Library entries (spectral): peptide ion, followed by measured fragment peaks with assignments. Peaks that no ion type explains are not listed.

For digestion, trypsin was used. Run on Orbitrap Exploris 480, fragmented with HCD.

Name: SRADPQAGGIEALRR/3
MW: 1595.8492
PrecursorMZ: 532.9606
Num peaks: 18
175.1199 14 y1
226.1201 4 internal PQ
227.1155 7 b2-NH3
258.1759 8 y4++
328.1597 4 b6++
363.6803 5 b7++
430.2066 55 b4
436.2621 4 y8++
527.2863 17 parent-NH3+++
584.3365 100 y11++
627.3608 8 y5-NH3
644.3906 4 y5
655.3191 6 b6
677.3687 10 y13++
711.8755 9 b14++
840.4067 7 b9
854.4822 5 y8-NH3
925.5206 5 y9-NH3
Certainty: 99%